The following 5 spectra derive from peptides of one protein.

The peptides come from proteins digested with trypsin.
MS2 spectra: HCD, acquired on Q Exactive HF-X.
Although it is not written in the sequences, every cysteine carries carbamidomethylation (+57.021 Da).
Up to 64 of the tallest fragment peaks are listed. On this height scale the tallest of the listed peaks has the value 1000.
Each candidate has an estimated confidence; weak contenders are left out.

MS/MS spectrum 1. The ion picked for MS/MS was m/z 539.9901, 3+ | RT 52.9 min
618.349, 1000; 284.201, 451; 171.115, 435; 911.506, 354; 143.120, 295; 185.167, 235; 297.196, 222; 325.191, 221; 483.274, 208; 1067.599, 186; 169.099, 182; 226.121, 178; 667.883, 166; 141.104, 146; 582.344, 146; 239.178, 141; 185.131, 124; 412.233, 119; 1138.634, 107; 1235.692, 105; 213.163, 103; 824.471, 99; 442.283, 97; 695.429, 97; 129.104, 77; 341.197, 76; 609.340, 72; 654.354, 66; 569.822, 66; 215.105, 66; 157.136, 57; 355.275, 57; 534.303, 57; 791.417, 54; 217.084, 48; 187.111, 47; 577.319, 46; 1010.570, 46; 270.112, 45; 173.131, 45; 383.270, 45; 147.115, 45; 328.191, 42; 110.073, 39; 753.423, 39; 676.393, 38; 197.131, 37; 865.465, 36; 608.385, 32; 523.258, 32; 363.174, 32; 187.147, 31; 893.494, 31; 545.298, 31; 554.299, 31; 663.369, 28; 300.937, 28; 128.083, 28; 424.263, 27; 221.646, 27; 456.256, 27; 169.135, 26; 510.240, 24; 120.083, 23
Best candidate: VAIVPAGVSELVAAGHK (almost certain)
Labelled peaks:
  110.073 H immonium
  129.104 y1-H2O
  141.104 int PA-CO
  143.120 a2
  147.115 y1
  157.136 int AI-CO
  169.099 int PA
  169.135 int VP-CO
  171.115 b2
  185.131 int AI
  185.167 int IV-CO
  187.111 int VS
  197.131 int VP
  213.163 int IV
  217.084 int SE
  226.121 int PAG
  284.201 b3
  325.191 int VPAG
  341.197 y3
  355.275 a4
  383.270 b4
  412.233 y4
  456.256 y9 2+
  483.274 y5
  534.303 y11 2+
  569.822 y12 2+
  582.344 y6
  608.385 b7
  609.340 y13-H2O 2+
  618.349 y13 2+
  667.883 y14 2+
  695.429 y7
  824.471 y8
  893.494 y9-H2O
  911.506 y9
  1010.570 y10
  1067.599 y11
  1138.634 y12
  1235.692 y13

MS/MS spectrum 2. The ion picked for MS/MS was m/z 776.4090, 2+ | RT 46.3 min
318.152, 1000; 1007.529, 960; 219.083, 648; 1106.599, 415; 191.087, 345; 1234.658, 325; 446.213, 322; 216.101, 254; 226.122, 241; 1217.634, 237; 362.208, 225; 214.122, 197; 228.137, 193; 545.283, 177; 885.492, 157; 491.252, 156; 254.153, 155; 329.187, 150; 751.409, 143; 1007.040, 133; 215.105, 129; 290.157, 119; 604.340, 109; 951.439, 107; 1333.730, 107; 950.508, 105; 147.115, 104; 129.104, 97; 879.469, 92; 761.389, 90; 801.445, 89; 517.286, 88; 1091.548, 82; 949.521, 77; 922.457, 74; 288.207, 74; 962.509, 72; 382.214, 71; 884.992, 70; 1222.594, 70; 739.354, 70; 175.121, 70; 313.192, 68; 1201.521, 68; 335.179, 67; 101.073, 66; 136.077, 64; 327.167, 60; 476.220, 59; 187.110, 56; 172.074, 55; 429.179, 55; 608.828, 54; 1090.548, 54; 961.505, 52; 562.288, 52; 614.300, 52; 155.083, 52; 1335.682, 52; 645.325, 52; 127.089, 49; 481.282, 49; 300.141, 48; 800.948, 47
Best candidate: M(ox)AVQVGAQFLESQK (almost certain)
Labelled peaks:
  101.073 Q immonium
  129.104 y1-H2O
  147.115 y1
  155.083 b2-CH4SO
  191.087 a2
  216.101 int SQ
  219.083 b2
  228.137 int VQ
  254.153 b3-CH4SO
  290.157 a3
  300.141 b3-H2O
  318.152 b3
  362.208 y3
  382.214 b4-CH4SO
  446.213 b4
  481.282 b5-CH4SO
  491.252 y4
  517.286 a5
  545.283 b5
  604.340 y5
  608.828 y11-H2O 2+
  751.409 y6
  879.469 y7
  950.508 y8
  1007.529 y9
  1106.599 y10
  1217.634 y11-NH3
  1234.658 y11
  1333.730 y12

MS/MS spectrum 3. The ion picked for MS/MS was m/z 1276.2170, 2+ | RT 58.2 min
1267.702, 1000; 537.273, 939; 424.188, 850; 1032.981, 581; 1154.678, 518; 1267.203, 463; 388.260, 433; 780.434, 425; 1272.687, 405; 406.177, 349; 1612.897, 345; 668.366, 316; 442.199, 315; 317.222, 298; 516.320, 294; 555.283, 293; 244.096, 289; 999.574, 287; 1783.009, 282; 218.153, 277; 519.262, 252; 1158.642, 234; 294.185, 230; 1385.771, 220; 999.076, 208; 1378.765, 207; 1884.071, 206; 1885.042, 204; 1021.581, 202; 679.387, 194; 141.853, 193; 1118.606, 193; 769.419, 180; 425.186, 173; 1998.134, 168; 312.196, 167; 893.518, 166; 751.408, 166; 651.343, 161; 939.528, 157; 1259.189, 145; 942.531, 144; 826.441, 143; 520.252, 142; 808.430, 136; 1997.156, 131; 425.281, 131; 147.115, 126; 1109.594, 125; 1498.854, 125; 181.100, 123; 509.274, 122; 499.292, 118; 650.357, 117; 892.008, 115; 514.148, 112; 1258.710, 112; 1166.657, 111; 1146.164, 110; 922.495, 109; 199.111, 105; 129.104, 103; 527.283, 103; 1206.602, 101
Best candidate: ENPTILTGINLINHQITYQAVAK (almost certain)
Labelled peaks:
  129.104 y1-H2O
  147.115 y1
  181.100 int PT-H2O
  199.111 int PT
  218.153 y2
  244.096 b2
  294.185 int PTI-H2O
  312.196 int PTI
  317.222 y3
  388.260 y4
  424.188 b4-H2O
  425.281 int PTIL
  442.199 b4
  499.292 y5-NH3
  516.320 y5
  537.273 b5-H2O
  555.283 b5
  650.357 b6-H2O
  651.343 b6-NH3
  668.366 b6
  679.387 y6
  751.408 b7-H2O
  769.419 b7
  780.434 y7
  808.430 b8-H2O
  826.441 b8
  892.008 y16 2+
  893.518 y8
  922.495 b9-NH3
  939.528 b9
  942.531 y17 2+
  999.076 y18 2+
  999.574 y18 2+ iso1
  1021.581 y9
  1109.594 b20-NH3 2+
  1146.164 y21-NH3 2+
  1154.678 y21 2+
  1158.642 y10
  1166.657 b11
  1267.203 p-H2O 2+
  1267.702 p-NH3 2+
  1272.687 y11
  1385.771 y12
  1498.854 y13
  1612.897 y14
  1783.009 y16
  1884.071 y17
  1997.156 y18

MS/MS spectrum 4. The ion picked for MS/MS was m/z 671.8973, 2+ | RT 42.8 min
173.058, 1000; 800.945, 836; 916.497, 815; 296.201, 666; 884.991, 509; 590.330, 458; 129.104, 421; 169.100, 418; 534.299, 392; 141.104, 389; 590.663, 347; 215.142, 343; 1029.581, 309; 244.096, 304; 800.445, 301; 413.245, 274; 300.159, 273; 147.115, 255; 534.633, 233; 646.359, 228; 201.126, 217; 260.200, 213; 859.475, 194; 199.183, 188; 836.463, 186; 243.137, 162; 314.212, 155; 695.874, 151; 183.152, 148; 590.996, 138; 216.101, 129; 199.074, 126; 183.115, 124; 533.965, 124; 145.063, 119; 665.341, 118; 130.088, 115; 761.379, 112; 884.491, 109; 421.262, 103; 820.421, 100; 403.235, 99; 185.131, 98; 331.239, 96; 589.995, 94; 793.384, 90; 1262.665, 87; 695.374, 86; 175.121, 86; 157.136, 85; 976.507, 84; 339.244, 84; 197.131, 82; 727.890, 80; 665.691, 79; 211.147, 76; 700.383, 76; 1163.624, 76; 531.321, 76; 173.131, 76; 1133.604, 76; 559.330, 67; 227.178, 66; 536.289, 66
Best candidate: VTIIGGGVSGVNAAK (almost certain)
Labelled peaks:
  129.104 y1-H2O
  130.088 y1-NH3
  147.115 y1
  173.131 a2
  183.115 b2-H2O
  201.126 b2
  296.201 b3-H2O
  314.212 b3
  403.235 y4
  559.330 y6
  646.359 y7
  859.475 y10
  916.497 y11
  1029.581 y12

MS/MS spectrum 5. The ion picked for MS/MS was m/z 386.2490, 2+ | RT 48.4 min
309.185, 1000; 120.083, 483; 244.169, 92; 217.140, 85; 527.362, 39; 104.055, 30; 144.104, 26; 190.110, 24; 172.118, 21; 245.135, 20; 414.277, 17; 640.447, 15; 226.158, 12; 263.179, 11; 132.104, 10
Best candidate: MLIGIPK (almost certain)
Labelled peaks:
  104.055 M immonium
  217.140 a2
  226.158 y2-H2O
  244.169 y2
  245.135 b2
  414.277 y4
  527.362 y5
  640.447 y6

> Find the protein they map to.
Alanine dehydrogenase (ald, A0AAW9JKQ8, Carnobacterium maltaromaticum).

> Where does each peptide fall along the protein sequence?
MLIGIPK (1-7), VAIVPAGVSELVAAGHK (16-32), MAVQVGAQFLESQK (139-152), VTIIGGGVSGVNAAK (170-184), ENPTILTGINLINHQITYQAVAK (335-357).

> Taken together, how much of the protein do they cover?
76 of 370 residues; coverage 21%.